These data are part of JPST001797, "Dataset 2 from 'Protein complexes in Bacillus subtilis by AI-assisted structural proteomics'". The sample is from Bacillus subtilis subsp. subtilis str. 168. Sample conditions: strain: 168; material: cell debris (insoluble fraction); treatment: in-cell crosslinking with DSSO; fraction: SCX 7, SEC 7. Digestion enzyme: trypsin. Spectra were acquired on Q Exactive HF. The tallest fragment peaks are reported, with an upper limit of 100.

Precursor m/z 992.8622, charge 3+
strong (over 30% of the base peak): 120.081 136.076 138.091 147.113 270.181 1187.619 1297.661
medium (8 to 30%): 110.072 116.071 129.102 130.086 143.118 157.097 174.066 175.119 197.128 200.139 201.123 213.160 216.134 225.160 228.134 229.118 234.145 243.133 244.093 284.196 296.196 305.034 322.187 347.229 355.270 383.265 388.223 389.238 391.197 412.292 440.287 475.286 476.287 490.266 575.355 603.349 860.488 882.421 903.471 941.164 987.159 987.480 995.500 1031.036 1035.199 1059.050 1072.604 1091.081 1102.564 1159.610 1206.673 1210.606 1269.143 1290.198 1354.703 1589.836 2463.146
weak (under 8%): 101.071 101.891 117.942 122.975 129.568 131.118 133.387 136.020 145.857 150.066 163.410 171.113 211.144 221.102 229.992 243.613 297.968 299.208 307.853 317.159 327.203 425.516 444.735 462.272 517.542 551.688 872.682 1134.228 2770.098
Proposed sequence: VGILGYGLSGSVFHGPLLDVLDEYQISK, probability 99%
Molecular formula: C138H214N32O41 | Theoretical neutral mass: 2975.5644 Da | Error: +0.1 ppm | Intensity explained: 59% | Bonds covered: 14 of 27 | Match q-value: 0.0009 | Organism: Bacillus subtilis | Order not shown by the fragments: V1-G2, G7-L8, G10-H14, G15-V20, D22-Y24
Fragment assignments: 101.071 (immonium Q) | 110.072 (immonium H) | 120.081 (immonium F) | 129.102 (a2+) | 130.086 (y1-NH3+) | 136.076 (immonium Y) | 143.118 (internal GI-CO) | 147.113 (y1+) | 157.097 (b2+) | 171.113 (internal GI) | 201.123 (internal LS) | 211.144 (internal PL) | 213.160 (internal VL) | 216.134 (y2-H2O+) | 229.118 (internal LD) | 234.145 (y2+) | 270.181 (b3+) | 284.196 (internal GIL) | 347.229 (y3+) | 355.270 (a4+) | 383.265 (b4+) | 391.197 (internal LGYG) | 412.292 (a5+) | 440.287 (b5+) | 475.286 (y4+) | 575.355 (a6+) | 603.349 (b6+) | 860.488 (b9+) | 882.421 (y7+) | 995.500 (y8+) | 1059.050 (y19++) | 1102.564 (y20++) | 1187.619 (y22++) | 1269.143 (y23++) | 1297.661 (y24++) | 1589.836 (y14+)